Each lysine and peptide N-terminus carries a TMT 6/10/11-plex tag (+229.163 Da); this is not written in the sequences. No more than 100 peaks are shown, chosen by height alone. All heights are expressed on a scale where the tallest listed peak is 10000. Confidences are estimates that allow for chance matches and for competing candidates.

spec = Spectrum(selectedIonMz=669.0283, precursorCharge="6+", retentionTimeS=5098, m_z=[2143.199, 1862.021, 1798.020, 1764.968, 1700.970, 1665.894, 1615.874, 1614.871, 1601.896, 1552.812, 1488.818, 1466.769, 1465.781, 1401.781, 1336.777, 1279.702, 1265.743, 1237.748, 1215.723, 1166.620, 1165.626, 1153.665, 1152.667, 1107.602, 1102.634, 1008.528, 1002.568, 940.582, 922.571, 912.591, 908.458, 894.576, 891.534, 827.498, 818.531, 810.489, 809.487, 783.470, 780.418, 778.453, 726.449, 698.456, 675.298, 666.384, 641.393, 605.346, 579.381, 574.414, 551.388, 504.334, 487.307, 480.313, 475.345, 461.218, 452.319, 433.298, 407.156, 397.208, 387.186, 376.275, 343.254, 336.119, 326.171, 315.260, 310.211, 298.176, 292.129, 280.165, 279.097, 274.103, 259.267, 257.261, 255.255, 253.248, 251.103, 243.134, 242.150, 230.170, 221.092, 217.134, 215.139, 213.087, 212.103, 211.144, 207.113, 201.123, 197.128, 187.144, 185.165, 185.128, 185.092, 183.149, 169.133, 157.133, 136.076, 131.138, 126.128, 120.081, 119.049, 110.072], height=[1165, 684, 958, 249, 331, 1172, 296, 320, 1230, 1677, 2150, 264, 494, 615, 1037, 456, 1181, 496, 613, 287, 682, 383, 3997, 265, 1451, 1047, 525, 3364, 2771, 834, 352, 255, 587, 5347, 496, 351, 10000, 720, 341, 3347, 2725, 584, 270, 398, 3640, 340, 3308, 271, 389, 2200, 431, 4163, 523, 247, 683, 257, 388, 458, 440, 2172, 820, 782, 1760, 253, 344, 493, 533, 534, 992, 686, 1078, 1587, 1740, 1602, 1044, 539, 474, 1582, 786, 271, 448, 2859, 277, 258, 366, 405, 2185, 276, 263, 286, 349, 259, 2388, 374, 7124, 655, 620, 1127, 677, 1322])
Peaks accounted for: 376.275: y1 +K | 504.334: y2 +Q | 641.393: y3 +H | 778.453: y4 +H | 891.534: y5 +I | 1279.702: y8 +IM[+15.9949]Q | 1465.781: y10 +GE | 1552.812: y11 +S | 1665.894: y12 +I | 1764.968: y13 +V | 1862.021: y14 +P | 343.254: b1 +L | 480.313: b2 +H | 579.381: b3 +V | 726.449: b4 +F | 827.498: b5 +T | 940.582: b6 +L | 1152.667: b8 +PD | 1265.743: b9 +L | 1336.777: b10 +A | 1614.871: b12 +YD | 487.307: y2-NH3 | 1002.568: y6-NH3 | 1102.634: y7-CH4SO | 1215.723: y8-CH4SO | 1401.781: y10-CH4SO | 1488.818: y11-CH4SO | 1601.896: y12-CH4SO | 1700.970: y13-CH4SO | 1798.020: y14-CH4SO | 1107.602: y18-H2O++ | 809.487: b5-H2O | 922.571: b6-H2O | 315.260: a1 | 452.319: a2 | 551.388: a3 | 698.456: a4 | 912.591: a6 | 1237.748: a9 | 157.133: internal LA-CO | 169.133: internal PV-CO | 183.149: internal LP-CO | 185.092: internal PD-CO | 185.128: internal LA | 187.144: internal TL-CO | 197.128: internal PV | 201.123: internal IS | 211.144: internal LP | 213.087: internal PD | 215.139: internal TL | 221.092: internal YG | 242.150: internal QI | 243.134: internal LE | 251.103: internal YD-CO | 274.103: internal SGE | 279.097: internal YD | 292.129: internal YGA | 310.211: internal PVI | 326.171: internal LPD | 336.119: internal DYG | 387.186: internal ISGE | 397.208: internal PDLA | 407.156: internal DYGA | 675.298: internal PDLAYD | 110.072: Imm-H | 120.081: Imm-F | 136.076: Imm-Y | 230.170: intact tag | 126.128: reporter ion | 131.138: reporter ion | 810.489: b5-H2O 13C | 1153.665: b8 13C | 1615.874: b12 13C
Candidate: LHVFTLPDLAYDYGALEPVISGEIM[+15.9949]QIHHQK, probability 0.99
Modifications: oxidation on M25; Formula: C179[13C]8H288N42[15N]2O51S; Theoretical neutral mass: 4008.1225 Da; Neutral mass: 4008.126 Da; Cleavage: one end was not made by the enzyme; Residues the ladder does not order: P7-D8, Y11-D12, Y13-E17, G22-E23, I24-Q26

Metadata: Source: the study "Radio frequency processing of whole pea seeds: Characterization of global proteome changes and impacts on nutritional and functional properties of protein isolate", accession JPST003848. Taxonomy: Lathyrus oleraceus subsp. oleraceus. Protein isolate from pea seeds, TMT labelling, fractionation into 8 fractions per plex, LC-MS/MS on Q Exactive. Sample details: material: seed protein isolate. The digest was prepared with trypsin. Analysis was carried out on Q Exactive.